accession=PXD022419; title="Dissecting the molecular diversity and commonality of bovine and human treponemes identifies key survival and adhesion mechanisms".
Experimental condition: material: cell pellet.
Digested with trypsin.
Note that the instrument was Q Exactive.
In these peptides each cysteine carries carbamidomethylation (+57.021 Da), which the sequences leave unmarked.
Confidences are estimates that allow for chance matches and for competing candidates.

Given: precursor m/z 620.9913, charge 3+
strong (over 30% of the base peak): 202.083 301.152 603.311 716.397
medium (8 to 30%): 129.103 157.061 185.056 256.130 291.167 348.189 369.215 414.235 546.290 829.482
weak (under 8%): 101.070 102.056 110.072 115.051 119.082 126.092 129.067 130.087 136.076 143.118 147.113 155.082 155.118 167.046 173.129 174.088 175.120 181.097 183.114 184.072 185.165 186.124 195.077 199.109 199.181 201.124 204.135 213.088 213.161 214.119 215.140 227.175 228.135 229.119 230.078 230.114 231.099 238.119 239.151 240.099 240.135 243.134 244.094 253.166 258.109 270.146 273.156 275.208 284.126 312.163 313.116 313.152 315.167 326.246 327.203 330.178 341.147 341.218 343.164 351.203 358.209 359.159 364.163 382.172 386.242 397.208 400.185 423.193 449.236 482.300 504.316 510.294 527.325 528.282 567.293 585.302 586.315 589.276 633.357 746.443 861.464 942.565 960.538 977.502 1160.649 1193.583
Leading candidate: NDTQEISIVDIETQKK
Probability: 0.99
Chemical formula: C78H133N21O31
Calculated mass: 1859.9476 Da
Error: +2.4 ppm
Matched intensity: 27%
Cleavages seen: 9 of 15
Protein match: EF-hand domain-containing protein (HMPREF9195_01865, A0AA87NL08)
Precursor neutral mass: 1859.952 Da
Order not fixed by the main ion series: N1-D2, T3-I6, S7-I8, T13-Q14
Assigned peaks: y1 147.113, y2 275.208, y4 504.316, y5 633.357, y6 746.443, y7 861.464, y8 960.538, y10 1160.649, b2 230.078, y1-18 129.103, y1-17 130.087, y3-17 386.242, b3-18 313.116, a2 202.083, TQE-18 internal 341.147, TQK internal 358.209, TQE internal 359.159, Imm-Q 101.070, Imm-E 102.056
Probable second peptide in the scan: SNVLLIGPTGSGK/2 at m/z 621.86, with y2 204.135, y3 291.167, b3 301.152, y4 348.189, b4 414.235, y5 449.236, y6 546.290, y7 603.311, y8 716.397, y9 829.482, y10 942.565